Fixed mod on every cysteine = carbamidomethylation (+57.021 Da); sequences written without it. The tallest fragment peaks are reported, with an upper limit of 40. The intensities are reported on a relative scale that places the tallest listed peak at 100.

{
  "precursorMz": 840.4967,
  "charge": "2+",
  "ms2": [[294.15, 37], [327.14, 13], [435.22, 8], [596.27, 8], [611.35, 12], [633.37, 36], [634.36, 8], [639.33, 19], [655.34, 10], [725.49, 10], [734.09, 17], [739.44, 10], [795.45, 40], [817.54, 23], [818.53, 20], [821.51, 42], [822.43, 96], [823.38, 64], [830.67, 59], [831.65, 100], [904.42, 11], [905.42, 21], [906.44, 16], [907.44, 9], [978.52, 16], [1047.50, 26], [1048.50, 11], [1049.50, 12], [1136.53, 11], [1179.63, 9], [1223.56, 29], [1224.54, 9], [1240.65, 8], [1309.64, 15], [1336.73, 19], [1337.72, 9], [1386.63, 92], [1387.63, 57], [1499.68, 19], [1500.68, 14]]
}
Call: NVIISSAAER[Label:13C(6)]PLEIR[Label:13C(6)] (confidence 99%)
PTMs: a heavy SILAC label on R10 and a heavy SILAC label on R15
Formula: C60[13C]12H126N22O23
Matched intensity: 57%
Bonds covered: 7 of 14
Source protein: Ribonuclease P protein subunit p30 (RPP30, P78346)
Residues: 184-198
Neutral mass: 1678.979 Da
Stretches of unproven order: N1-V2, S5-E9, P11-E13
Peak identities: 831.65 = prec-H2O++ | 1386.63 = b13 | 1387.63 = b13 13C | 795.45 = y6 | 294.15 = y2 | 633.37 = y5 | 1223.56 = y11-NH3 | 1047.50 = b10 | 1499.68 = b14 | 1336.73 = y12-NH3 | 734.09 = y13++ | 978.52 = y8-NH3 | 1500.68 = b14 13C | 327.14 = b3 | 1049.50 = y9-NH3 | 1136.53 = y10-NH3 | 1048.50 = b10 13C | 1224.54 = y11-NH3 13C | 1337.72 = y12-NH3 13C | 634.36 = y5 13C | 1240.65 = y11 | 596.27 = b6-H2O

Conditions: Sample from Homo sapiens. Conditions of this sample: strain: 293T; material: cell lysate; extract: streptavidin affinity purification. Peptides were produced with trypsin as the protease. The spectra were recorded on LTQ Orbitrap Velos. Fragments were measured at unit resolution, so match them within 0.5 m/z.